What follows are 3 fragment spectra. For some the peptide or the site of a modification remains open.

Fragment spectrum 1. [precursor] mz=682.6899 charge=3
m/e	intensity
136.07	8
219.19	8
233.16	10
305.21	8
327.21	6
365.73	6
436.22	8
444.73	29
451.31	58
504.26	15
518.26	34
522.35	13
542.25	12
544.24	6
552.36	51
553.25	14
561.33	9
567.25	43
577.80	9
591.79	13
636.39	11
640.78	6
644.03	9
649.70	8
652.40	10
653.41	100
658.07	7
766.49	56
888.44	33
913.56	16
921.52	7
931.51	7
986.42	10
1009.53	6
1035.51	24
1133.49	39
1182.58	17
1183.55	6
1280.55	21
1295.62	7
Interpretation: [iTRAQ8plex]-NT[Phospho]NGSQFFITTK[iTRAQ8plex]
Estimated confidence: uncertain, 55%
Other possibilities: [iTRAQ8plex]-NTNGS[Phospho]QFFITTK[iTRAQ8plex] (uncertain, 40%)
Localization is not certain.
Fragment ions for the first candidate:
mz,ion
305.21,intact tag
327.21,y3(2+)
451.31,y1
552.36,y2
636.39,y3-NH3
653.41,y3
766.49,y4
888.44,b6-H3PO4
913.56,y5
986.42,b6
1035.51,b7-H3PO4
1133.49,b7
1182.58,b8-H3PO4
1280.55,b8

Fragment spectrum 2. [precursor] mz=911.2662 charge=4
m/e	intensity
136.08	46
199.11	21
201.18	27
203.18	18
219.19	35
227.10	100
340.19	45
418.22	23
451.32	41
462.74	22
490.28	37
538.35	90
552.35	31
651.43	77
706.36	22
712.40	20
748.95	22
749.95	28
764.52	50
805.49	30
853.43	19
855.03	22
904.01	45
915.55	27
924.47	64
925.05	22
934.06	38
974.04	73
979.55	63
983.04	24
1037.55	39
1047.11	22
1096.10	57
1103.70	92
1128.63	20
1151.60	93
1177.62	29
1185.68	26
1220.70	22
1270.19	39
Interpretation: unassigned

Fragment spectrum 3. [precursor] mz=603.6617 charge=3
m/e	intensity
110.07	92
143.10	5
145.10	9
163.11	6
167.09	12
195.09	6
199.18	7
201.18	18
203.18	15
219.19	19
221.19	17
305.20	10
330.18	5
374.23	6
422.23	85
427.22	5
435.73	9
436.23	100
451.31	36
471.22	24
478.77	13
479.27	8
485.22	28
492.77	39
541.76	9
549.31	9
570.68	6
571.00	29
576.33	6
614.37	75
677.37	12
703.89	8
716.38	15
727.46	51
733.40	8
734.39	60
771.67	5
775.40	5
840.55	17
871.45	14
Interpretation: [iTRAQ8plex]-S[Phospho]TTTGHLIYK[iTRAQ8plex]
Estimated confidence: favoured, 75%
Other possibilities: [iTRAQ8plex]-ST[Phospho]TTGHLIYK[iTRAQ8plex] (outside chance, 10%); [iTRAQ8plex]-STT[Phospho]TGHLIYK[iTRAQ8plex] (outside chance, 5%)
Localization is not certain.
Fragment ions for the first candidate:
mz,ion
110.07,imm H
167.09,internal GH-CO
195.09,internal GH
305.20,intact tag
436.23,b6-H3PO4(2+)
451.31,y1
485.22,b6(2+)
492.77,b7-H3PO4(2+)
541.76,b7(2+)
549.31,b8-H3PO4(2+)
571.00,prec-H3PO4(3+)
576.33,b3-H3PO4
614.37,y2
677.37,b4-H3PO4
727.46,y3
734.39,b5-H3PO4
840.55,y4
871.45,b6-H3PO4

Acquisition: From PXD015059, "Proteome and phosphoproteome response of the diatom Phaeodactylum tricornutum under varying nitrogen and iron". Organism: Phaeodactylum tricornutum. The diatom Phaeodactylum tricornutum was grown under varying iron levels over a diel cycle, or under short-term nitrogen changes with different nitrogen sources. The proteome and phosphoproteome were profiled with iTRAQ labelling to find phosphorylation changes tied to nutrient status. The spectra were recorded on LTQ Orbitrap Velos.